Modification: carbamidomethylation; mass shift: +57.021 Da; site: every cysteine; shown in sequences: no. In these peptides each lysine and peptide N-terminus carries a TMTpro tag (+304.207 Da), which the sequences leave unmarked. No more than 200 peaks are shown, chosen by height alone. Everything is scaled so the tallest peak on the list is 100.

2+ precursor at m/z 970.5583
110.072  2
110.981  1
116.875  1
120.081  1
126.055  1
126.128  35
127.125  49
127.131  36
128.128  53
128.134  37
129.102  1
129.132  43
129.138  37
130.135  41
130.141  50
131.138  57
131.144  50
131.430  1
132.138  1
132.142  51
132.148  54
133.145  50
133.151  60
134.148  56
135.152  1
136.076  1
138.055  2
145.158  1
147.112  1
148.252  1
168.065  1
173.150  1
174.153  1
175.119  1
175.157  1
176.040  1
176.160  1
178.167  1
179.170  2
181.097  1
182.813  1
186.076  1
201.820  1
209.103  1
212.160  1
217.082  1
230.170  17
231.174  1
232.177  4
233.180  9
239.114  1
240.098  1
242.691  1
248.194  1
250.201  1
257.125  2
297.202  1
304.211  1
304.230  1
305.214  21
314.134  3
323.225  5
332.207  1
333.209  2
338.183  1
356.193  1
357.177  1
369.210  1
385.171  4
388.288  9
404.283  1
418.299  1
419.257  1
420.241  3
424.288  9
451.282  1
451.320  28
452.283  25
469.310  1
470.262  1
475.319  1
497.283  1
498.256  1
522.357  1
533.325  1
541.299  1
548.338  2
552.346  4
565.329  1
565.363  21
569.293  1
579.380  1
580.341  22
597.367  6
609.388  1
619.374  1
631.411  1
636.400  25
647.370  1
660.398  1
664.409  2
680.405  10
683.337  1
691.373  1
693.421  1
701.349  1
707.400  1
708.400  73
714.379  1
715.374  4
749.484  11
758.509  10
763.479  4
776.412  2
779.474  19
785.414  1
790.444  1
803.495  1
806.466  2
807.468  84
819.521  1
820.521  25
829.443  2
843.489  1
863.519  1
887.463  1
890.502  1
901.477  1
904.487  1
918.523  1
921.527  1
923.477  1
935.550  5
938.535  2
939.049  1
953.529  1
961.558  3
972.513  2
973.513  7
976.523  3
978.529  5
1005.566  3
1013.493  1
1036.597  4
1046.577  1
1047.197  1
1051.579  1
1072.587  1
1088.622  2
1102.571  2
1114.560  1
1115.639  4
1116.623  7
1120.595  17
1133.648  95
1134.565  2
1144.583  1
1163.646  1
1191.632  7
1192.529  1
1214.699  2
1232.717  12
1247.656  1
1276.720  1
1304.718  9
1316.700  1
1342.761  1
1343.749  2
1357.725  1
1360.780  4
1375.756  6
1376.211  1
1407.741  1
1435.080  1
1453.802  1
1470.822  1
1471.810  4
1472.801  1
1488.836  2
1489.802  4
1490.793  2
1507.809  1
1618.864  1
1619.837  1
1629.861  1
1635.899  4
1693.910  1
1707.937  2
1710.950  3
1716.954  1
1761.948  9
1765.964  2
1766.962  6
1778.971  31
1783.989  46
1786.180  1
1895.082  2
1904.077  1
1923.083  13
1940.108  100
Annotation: y1 at 451.32, y2 at 565.36, y3 at 636.40, y4 at 749.48, y5 at 820.52, y6 at 935.55, y7 at 1036.60, y8 at 1133.65, y9 at 1232.72, y10 at 1360.78, y11 at 1488.84, b1 at 452.28, b2 at 580.34, b3 at 708.40, b4 at 807.47, b6 at 1005.57, b7 at 1120.60, b8 at 1191.63, b9 at 1304.72, b10 at 1375.76, b11 at 1489.80, y2-NH3 at 548.34, y3-NH3 at 619.37, y5-NH3 at 803.50, y6-NH3 at 918.52, y8-H2O at 1115.64, y8-NH3 at 1116.62, y9-H2O at 1214.70, y10-H2O at 1342.76, y10-NH3 at 1343.75, y11-H2O at 1470.82, b3-NH3 at 691.37, b4-NH3 at 790.44, a1 at 424.29, a2 at 552.35, a3 at 680.41, a4 at 779.47, a8 at 1163.65, a9 at 1276.72, precursor-H2O++ at 961.56, precursor at 1940.11, internal-TD at 217.08, internal-QQ at 257.13, internal-PTD at 314.13, internal-QQV at 356.19, internal-PTDA at 385.17, internal-PTDAL at 498.26, internal-PTDALA at 569.29, imm(F) at 120.08, whole tag at 305.21, reporter at 126.13, reporter at 127.13, reporter at 127.13, reporter at 128.13, reporter at 128.13, reporter at 129.13, reporter at 129.14, reporter at 130.14, reporter at 130.14, reporter at 131.14, reporter at 131.14, reporter at 132.14, reporter at 132.14, reporter at 132.15, reporter at 133.15, reporter at 133.15, reporter at 134.15, reporter at 135.15, b11 M+1 at 1490.79
Candidate: FQQVPTDALANK
Assignment confidence: secure, 99%
Chemical formula: C75[13C]14H144N18[15N]4O25; Monoisotopic mass: 1939.1024 Da; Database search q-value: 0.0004; Source protein: La-related protein 1 (LARP1, A0A9F5MUB1); Position in protein: 467-478; Species: Python bivittatus; Observed mass: 1939.102 Da; Order taken from the database: none

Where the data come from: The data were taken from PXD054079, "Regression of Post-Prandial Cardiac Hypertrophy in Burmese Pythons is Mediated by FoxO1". The sample analysed here came from Python bivittatus. The sample: material: heart ventricle tissue; mixed: pooled feeding timepoints (TMT multiplex). Proteins were digested with trypsin. These spectra were measured on Q Exactive HF-X. Processing: isotope clusters collapsed and converted to charge 1; other peaks left as measured.